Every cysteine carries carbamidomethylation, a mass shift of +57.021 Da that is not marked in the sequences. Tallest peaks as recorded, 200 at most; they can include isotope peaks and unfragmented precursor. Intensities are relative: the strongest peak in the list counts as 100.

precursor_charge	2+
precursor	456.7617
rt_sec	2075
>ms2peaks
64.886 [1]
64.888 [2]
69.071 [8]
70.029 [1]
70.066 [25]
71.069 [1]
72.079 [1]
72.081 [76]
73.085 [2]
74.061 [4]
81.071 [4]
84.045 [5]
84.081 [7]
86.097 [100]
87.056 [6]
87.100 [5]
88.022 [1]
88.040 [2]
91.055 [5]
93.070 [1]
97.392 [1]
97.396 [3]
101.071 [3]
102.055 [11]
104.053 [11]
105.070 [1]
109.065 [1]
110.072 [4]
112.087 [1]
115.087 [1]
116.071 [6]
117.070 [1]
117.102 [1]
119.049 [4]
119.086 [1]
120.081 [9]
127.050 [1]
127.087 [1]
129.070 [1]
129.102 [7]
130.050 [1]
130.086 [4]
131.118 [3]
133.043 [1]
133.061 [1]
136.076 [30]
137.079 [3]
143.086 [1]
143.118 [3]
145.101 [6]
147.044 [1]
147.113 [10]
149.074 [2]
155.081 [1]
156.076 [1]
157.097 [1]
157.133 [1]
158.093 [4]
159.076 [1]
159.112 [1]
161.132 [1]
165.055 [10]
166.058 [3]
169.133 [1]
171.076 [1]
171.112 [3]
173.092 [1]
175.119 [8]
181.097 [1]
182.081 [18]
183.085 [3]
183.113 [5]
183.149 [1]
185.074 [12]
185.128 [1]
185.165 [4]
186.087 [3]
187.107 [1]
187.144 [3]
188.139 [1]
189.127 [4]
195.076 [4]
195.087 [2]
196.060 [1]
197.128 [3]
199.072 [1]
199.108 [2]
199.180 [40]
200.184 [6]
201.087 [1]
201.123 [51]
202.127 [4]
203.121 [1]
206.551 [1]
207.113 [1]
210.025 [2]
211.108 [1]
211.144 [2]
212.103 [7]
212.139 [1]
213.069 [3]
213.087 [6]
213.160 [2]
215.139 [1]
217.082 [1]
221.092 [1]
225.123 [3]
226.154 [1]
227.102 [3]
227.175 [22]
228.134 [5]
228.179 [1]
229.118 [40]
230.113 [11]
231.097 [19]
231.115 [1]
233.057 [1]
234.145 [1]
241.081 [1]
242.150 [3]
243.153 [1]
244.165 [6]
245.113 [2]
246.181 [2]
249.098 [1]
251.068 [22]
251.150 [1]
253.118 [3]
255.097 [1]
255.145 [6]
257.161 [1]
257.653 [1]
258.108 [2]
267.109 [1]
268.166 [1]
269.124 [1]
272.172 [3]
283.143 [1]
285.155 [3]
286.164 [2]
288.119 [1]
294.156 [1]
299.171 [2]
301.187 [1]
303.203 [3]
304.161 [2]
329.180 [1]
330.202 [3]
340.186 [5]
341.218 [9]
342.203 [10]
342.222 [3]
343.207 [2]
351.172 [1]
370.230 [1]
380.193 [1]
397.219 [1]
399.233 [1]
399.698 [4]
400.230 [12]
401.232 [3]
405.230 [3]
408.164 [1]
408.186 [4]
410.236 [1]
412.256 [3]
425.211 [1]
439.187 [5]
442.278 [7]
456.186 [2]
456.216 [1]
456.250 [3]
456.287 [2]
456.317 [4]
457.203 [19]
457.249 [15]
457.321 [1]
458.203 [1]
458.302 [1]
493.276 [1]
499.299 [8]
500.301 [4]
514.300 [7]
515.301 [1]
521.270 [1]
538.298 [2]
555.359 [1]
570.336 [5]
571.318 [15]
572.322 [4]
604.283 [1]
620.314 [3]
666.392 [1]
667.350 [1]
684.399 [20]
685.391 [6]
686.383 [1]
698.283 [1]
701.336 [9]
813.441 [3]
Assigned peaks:
| m/z | ion |
|---|---|
| 86.097 | immonium L/I |
| 72.081 | immonium V |
| 201.123 | a2 |
| 229.118 | b2 |
| 70.066 | immonium P |
| 684.399 | y7 |
| 571.318 | y6 |
| 102.055 | immonium E |
| 147.113 | y1 |
| 342.203 | b3 |
| 129.102 | y1-H2O |
| 84.081 | immonium K-NH3 |
| 514.300 | y5 |
| 212.103 | PN internal |
| 87.056 | immonium N |
| 87.100 | immonium L/I iso1 |
| 84.045 | immonium E-H2O |
| 130.086 | y1-NH3 |
| 202.127 | a2 iso1 |
| 572.322 | y6 iso1 |
| 303.203 | y3 |
| 813.441 | y8 |
| 143.118 | LG-CO internal |
| 171.112 | LG internal |
| 246.181 | y2 |
| 73.085 | immonium V iso1 |
| 343.207 | b3 iso1 |
| 286.164 | y6²⁺ |
| 268.166 | LGP internal |
| 515.301 | y5 iso1 |
| 127.087 | GP-CO internal |
| 269.124 | GPN internal |
| 157.097 | GV internal |
| 399.233 | y4-H2O |
| 211.108 | b2-H2O |
| 257.653 | y5²⁺ |
| 155.081 | GP internal |
| 71.069 | immonium P iso1 |
Assignment: VELGPNGVK
Conf.: confident
Molecular formula: C40H69N11O13
Calculated mass: 911.5076 Da
Precursor mass error: +1.3 ppm
Bond coverage: 7 of 8
From protein: Malate dehydrogenase (PLOB_00047533, A0ABN8PVY9)
Residues: 294-302
Neutral mass: 911.509 Da
Residues the ladder does not order: P5-N6

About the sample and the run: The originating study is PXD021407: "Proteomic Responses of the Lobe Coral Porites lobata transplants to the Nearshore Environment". The sample material stems from Porites lobata. Sample details: material: coral fragment; extract: host S9 post-mitochondrial protein fraction, tryptic digest. Peptides were generated by digestion with trypsin. Instrument: Q Exactive, HCD.